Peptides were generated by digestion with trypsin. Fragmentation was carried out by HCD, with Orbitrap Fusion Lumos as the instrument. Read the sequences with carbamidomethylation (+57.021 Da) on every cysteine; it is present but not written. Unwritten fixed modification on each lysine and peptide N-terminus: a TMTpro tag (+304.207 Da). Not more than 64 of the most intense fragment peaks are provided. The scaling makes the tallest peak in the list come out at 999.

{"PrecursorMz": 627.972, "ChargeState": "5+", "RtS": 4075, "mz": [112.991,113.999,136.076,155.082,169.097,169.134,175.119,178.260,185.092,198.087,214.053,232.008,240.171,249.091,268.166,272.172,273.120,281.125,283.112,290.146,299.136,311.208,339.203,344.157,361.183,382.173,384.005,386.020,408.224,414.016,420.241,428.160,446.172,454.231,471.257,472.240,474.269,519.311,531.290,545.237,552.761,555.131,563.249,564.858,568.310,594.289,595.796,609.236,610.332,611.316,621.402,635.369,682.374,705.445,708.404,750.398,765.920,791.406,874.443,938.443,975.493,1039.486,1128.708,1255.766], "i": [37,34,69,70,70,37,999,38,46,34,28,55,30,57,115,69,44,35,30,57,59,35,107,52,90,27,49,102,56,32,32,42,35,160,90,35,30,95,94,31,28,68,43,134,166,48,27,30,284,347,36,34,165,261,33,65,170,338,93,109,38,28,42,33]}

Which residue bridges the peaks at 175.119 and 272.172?
A gap of 97.053 fits proline (P), residue mass 97.053.

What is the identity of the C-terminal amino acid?
Arginine, written R.

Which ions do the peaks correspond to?
imm(Y)	136.076
y1	175.119
internal VPA	268.166
y2	272.172
b1	420.241
b2	519.311
y7++	564.858
y8++	621.402
internal DSK	635.369
b3	682.374
y10++	705.445
b7++	708.404
internal DSKD	750.398
b8++	765.920
y7	1128.708

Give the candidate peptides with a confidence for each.
DVYVDSKDPVPALPVKVEPR (confidence 0.99)

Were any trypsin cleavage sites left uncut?
Cleavage did not occur after K7 and K16; the total is 2.

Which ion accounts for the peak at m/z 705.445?
m/z 705.445 is labelled y10++, which refers to the last 10 residues (PALPVKVEPR), charge 2+.